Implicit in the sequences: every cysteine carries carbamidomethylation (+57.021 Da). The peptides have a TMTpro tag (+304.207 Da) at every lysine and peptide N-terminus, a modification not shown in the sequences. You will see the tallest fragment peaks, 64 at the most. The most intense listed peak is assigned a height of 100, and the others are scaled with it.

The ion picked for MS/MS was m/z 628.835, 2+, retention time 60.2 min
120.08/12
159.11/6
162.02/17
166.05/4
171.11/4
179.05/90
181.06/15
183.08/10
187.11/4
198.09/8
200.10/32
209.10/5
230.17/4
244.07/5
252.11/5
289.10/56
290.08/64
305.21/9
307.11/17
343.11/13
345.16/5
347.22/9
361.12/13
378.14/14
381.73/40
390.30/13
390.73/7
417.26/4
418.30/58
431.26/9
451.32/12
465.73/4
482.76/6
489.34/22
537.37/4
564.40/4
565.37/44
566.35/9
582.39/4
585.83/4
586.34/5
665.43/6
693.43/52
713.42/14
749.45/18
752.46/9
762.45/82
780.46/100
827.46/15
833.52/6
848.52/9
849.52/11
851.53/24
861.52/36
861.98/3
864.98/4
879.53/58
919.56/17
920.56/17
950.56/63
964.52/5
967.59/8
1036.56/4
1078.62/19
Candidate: LFQSVAQC
Estimated confidence: 0.99
Formula: C49[13C]7H90N12[15N]2O16S; Calculated monoisotopic mass: 1255.6555 Da; Share of listed intensity explained: 71%; Backbone bonds with an ion: 7 of 7; Protein: CCR4-NOT transcription complex subunit 1 (Cnot1, Q6ZQ08); Location: 2351-2358; Protein's organism: Mus musculus; Precursor neutral mass: 1255.655 Da; Cleavage: one end was not made by the enzyme; Order not shown by the fragments: none
Identified fragments:
y1+	179.05
y2+	307.11
y3+	378.14
b1+	418.30
b2+	565.37
b3+	693.43
b4+	780.46
b5+	879.53
b6+	950.56
b7+	1078.62
y2-H2O+	289.10
y2-NH3+	290.08
y3-NH3+	361.12
b4-H2O+	762.45
b5-H2O+	861.52
a1+	390.30
a2+	537.37
a3+	665.43
a4+	752.46
a5+	851.53
SV-CO internal	159.11
VA internal	171.11
SV internal	187.11
AQ internal	200.10
Imm-F	120.08
tag ion	305.21

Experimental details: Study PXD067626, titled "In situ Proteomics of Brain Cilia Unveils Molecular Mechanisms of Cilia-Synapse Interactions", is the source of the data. The biological material was derived from Mus musculus. Proteolytic enzyme: trypsin. The fragments were produced by HCD.